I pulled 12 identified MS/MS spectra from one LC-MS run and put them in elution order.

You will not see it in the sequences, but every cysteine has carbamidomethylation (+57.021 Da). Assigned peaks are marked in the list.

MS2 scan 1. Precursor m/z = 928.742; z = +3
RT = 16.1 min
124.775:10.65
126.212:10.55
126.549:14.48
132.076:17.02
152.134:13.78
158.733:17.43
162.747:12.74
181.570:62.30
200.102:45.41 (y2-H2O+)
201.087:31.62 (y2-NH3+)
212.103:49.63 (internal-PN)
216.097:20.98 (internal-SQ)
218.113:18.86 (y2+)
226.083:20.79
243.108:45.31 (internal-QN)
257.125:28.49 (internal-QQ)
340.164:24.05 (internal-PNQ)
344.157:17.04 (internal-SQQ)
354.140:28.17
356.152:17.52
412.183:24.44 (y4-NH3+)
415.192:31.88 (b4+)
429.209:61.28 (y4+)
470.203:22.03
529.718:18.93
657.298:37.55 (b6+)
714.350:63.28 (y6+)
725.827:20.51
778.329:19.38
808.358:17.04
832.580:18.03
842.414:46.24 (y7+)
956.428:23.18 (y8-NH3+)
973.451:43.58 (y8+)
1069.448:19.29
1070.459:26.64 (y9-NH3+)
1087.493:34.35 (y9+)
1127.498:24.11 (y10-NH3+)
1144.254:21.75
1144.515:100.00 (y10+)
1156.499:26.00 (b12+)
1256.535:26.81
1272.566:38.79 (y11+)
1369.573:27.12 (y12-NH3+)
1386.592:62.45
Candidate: ASQQNQSGPSGNNQNQGNMQREPNQA
Probability: 90%
Next best: none found
Intensity explained: 65%; Measured neutral mass: 2783.204 Da; Cleavage: one end was not made by the enzyme

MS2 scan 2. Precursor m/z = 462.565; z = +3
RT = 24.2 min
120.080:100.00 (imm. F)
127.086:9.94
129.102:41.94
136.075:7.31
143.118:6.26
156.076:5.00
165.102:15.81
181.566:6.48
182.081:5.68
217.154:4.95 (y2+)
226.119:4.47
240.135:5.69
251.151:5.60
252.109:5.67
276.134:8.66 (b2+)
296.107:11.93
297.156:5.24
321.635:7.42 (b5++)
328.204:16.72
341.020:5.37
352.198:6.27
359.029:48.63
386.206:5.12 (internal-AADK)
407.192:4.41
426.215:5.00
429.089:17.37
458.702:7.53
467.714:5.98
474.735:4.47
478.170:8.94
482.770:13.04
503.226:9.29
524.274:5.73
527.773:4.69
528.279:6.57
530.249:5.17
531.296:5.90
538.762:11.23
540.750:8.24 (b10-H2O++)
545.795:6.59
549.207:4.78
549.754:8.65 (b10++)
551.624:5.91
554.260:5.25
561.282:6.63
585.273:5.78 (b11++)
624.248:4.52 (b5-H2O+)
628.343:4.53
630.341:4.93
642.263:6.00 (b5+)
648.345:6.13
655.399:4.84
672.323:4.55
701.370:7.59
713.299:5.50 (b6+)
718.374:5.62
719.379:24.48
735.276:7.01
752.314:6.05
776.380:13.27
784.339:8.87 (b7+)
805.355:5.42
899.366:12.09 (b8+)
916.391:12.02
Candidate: FQNHDAADKAAVV
Probability: 99%
Next best: none found
Intensity explained: 29%; Measured neutral mass: 1384.673 Da; Cleavage: one end was not made by the enzyme

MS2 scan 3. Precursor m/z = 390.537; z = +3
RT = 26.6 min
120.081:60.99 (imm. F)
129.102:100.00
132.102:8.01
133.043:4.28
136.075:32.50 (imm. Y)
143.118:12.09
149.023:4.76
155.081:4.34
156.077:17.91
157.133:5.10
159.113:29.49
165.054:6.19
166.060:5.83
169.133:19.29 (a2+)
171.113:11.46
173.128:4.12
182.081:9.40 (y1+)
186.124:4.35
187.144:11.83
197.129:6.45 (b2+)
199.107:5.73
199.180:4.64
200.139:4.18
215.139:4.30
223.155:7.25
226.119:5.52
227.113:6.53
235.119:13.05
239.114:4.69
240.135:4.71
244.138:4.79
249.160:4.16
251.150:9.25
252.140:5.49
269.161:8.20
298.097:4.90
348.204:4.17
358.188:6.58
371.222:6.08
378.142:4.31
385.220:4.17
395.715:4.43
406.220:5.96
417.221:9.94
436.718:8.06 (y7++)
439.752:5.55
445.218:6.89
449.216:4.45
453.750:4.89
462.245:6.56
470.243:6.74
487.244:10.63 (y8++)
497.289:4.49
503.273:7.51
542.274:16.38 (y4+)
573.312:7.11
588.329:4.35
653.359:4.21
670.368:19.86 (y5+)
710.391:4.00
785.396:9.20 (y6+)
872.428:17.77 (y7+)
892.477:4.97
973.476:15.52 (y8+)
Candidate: VPTSDKGRFY
Probability: 99%
Next best: none found
Intensity explained: 34%; Measured neutral mass: 1168.589 Da; Cleavage: one end was not made by the enzyme

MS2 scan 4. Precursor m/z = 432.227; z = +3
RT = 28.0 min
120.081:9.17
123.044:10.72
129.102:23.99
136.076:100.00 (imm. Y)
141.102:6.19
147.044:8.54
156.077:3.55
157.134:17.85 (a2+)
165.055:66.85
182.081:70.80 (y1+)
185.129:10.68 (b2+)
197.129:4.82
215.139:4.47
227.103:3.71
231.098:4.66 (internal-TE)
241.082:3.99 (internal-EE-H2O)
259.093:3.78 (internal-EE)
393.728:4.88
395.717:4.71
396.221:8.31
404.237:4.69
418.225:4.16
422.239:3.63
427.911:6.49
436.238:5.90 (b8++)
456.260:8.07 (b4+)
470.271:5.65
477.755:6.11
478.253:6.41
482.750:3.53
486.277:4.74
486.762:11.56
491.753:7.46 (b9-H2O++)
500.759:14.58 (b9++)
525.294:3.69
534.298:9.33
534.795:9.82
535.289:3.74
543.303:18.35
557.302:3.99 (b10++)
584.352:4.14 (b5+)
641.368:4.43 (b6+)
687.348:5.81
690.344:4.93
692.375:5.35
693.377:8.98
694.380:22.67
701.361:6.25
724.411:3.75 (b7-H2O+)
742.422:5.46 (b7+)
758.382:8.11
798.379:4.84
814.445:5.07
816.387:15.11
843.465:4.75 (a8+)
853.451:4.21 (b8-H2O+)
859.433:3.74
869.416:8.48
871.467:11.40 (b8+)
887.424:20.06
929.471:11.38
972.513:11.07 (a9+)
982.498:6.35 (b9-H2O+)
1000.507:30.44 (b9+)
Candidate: LADRKGTEELY
Probability: 99%
Next best: none found
Intensity explained: 46%; Measured neutral mass: 1293.659 Da; Cleavage: one end was not made by the enzyme

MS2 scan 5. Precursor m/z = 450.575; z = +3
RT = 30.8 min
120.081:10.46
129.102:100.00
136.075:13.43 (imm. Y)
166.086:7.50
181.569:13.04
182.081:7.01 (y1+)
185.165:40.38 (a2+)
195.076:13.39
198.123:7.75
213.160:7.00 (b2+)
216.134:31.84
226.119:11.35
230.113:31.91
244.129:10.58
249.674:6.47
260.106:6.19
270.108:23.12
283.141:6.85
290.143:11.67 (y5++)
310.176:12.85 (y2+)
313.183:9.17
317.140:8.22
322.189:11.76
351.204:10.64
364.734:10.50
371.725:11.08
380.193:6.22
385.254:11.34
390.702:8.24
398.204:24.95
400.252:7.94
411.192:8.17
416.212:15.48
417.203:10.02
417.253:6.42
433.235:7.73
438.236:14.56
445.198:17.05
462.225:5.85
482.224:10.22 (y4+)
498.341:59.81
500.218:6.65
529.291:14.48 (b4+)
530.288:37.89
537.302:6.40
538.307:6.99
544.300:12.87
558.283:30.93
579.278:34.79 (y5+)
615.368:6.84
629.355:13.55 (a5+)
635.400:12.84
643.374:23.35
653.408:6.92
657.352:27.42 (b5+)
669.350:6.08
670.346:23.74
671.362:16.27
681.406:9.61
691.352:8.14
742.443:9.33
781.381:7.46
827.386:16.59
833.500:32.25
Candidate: VICRQIPGDKY selected as M+1
Probability: 99%
Next best: none found
Intensity explained: 19%; Measured neutral mass: 1348.703 Da (M+1 peak)

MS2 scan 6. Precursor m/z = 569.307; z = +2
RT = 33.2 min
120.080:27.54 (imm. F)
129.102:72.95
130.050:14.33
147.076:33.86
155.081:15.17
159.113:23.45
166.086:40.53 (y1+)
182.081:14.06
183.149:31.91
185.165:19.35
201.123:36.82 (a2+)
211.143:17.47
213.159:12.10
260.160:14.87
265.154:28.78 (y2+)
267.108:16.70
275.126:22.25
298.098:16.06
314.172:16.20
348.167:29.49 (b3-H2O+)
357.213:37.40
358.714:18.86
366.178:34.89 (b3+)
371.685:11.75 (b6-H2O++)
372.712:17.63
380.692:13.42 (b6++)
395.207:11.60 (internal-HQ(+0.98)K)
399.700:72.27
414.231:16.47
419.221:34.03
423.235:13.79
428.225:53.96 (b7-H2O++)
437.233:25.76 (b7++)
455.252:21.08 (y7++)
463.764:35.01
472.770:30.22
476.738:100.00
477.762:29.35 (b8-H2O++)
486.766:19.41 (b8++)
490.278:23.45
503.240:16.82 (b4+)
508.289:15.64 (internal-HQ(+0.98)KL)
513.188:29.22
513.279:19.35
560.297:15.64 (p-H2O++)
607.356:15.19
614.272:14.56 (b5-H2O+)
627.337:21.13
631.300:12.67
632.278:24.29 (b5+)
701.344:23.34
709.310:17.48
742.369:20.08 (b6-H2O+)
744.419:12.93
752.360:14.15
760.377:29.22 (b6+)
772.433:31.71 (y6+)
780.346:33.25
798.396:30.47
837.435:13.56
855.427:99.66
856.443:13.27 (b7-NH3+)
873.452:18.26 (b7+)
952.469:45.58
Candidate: EVHHQ(+0.98)KLVF
Probability: 95%
Next best: none found
Intensity explained: 34%; Measured neutral mass: 1136.599 Da

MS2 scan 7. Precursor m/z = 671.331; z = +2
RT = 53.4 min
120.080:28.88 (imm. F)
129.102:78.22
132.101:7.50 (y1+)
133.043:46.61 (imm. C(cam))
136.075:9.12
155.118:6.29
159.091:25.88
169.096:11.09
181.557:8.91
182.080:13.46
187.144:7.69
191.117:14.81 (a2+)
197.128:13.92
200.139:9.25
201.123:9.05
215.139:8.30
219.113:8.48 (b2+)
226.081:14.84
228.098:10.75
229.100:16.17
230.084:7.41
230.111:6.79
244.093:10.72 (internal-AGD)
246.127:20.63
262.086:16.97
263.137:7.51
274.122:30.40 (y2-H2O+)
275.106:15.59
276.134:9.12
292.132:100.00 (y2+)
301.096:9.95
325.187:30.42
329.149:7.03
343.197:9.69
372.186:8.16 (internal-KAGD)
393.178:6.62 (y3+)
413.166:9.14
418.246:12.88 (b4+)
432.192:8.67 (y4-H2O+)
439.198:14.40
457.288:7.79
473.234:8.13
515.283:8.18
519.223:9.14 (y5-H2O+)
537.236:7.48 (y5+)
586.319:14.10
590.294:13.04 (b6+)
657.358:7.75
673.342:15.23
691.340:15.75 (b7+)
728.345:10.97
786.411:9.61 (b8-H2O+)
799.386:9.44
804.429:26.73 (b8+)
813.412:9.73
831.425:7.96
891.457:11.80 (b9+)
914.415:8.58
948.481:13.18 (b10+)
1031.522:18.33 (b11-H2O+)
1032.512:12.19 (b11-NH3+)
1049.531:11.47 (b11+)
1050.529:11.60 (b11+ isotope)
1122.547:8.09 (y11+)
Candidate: FAKAGDTLSGTCL selected as M+1
Probability: 99%
Next best: none found
Intensity explained: 47%; Measured neutral mass: 1340.647 Da (M+1 peak)

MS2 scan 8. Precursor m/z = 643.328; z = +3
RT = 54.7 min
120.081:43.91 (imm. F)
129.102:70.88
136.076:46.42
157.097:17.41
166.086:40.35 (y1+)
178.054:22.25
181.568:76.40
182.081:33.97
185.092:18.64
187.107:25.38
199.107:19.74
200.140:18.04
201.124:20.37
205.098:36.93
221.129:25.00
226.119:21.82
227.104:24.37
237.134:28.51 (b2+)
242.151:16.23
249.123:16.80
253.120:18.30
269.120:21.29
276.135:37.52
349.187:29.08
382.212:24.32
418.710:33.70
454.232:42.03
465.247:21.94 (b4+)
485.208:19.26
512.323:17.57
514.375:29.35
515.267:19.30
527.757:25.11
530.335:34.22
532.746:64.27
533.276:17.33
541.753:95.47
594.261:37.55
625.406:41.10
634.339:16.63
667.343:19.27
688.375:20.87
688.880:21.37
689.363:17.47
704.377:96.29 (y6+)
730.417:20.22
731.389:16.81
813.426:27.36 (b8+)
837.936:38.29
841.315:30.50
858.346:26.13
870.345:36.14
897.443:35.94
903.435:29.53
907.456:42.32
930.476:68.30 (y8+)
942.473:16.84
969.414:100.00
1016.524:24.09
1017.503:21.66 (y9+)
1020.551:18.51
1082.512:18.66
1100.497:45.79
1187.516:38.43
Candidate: VHVEPPPGPSPEPSTRPF selected as M+1
Probability: 90%
Next best: none found
Intensity explained: 17%; Measured neutral mass: 1926.962 Da (M+1 peak)

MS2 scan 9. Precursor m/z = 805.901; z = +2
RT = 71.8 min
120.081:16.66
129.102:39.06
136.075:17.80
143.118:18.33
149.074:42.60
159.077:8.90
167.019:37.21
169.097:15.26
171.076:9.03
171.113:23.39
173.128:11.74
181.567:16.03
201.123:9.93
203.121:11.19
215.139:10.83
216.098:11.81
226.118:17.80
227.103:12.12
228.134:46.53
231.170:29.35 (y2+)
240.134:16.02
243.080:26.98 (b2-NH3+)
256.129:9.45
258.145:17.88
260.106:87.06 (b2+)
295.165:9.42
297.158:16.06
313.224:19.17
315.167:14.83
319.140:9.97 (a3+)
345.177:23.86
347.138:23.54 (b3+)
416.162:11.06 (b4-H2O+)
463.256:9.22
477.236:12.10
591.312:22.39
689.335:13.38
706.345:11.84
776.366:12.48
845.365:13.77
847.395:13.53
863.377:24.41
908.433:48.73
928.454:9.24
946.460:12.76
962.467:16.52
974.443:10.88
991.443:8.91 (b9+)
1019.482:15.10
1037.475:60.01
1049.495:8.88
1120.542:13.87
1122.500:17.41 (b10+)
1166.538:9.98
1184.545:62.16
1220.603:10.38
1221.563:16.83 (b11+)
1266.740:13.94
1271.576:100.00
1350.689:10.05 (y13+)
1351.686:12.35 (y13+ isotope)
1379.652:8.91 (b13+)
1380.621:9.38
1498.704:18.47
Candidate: MQSSVDNTKMVSAVL selected as M+1
Probability: 90%
Next best: none found
Intensity explained: 20%; Measured neutral mass: 1609.787 Da (M+1 peak)

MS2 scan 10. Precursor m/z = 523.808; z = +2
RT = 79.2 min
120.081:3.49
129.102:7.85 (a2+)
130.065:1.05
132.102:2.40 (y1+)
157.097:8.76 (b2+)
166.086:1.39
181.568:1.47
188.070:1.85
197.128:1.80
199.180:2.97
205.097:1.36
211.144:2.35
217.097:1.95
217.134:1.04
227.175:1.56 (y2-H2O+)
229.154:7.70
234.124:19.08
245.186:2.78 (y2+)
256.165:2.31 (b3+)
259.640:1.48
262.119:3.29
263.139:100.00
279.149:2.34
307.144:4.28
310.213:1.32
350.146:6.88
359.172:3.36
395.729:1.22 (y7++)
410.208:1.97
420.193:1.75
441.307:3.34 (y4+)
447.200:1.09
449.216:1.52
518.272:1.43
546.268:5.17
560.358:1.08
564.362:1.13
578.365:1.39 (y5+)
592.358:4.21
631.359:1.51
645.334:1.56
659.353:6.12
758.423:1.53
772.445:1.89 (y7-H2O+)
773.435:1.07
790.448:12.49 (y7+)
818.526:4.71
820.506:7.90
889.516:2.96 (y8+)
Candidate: GVVPDHPVLL selected as M+1
Probability: 99%
Next best: none found
Intensity explained: 19%; Measured neutral mass: 1045.601 Da (M+1 peak)

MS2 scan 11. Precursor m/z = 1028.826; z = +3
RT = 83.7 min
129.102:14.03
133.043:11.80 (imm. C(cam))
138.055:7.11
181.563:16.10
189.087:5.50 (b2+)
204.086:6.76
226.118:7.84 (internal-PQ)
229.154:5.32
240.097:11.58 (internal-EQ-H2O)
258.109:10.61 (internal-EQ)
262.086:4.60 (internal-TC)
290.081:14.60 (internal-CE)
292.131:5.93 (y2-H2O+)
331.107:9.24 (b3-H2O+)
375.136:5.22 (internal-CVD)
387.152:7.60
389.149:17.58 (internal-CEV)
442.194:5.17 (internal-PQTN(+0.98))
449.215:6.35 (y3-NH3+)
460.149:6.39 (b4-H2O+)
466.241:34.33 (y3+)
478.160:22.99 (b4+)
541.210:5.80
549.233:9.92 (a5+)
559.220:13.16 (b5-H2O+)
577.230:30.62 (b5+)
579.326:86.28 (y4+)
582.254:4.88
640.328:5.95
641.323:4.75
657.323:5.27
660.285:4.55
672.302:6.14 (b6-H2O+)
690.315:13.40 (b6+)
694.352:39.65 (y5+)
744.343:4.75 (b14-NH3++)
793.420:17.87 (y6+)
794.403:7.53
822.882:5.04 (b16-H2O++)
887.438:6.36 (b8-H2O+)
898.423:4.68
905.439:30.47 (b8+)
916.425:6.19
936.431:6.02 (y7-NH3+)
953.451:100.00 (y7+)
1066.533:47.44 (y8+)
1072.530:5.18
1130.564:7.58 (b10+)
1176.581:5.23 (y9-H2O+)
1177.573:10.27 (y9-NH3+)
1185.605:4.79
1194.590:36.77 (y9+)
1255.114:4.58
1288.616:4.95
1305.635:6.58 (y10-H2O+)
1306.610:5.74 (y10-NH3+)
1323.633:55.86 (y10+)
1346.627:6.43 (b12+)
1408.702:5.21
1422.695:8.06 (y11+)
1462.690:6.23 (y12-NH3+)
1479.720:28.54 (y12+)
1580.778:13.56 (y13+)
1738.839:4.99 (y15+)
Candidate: STCEVIKSPQTN(+0.98)GTTGVEQICVDIRQY
Probability: 90%
Next best: none found
Intensity explained: 86%; Measured neutral mass: 3083.456 Da

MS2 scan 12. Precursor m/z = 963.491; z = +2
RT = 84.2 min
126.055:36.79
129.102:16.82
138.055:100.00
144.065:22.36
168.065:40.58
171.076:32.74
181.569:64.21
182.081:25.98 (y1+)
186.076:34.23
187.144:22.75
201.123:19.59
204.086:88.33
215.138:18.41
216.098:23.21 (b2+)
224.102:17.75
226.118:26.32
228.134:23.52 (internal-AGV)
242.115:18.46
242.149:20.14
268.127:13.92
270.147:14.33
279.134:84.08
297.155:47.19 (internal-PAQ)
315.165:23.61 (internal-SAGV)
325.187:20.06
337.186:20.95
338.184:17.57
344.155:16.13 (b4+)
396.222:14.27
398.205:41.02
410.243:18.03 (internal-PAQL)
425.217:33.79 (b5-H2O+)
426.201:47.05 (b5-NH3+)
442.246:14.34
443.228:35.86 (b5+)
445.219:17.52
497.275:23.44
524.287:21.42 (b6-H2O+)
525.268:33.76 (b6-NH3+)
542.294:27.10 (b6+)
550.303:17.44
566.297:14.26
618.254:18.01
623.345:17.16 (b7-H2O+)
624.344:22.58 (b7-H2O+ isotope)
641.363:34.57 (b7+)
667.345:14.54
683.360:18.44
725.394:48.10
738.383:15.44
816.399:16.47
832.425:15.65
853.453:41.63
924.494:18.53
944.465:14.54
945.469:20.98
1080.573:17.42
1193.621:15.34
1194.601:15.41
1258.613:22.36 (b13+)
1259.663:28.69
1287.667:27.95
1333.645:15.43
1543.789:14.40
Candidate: QSAGVVVSM(+15.99)SPAQLGTTIY selected as M+1
Probability: 90%
Next best: none found
Intensity explained: 27%; Measured neutral mass: 1924.967 Da (M+1 peak)

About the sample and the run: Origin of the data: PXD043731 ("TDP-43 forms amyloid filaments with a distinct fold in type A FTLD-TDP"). The sample is from Homo sapiens. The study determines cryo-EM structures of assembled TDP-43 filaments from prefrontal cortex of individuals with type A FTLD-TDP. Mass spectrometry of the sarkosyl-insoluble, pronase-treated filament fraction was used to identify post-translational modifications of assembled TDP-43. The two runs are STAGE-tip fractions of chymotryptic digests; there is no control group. Digest: chymotrypsin. Data were collected with HCD fragmentation on Orbitrap Eclipse.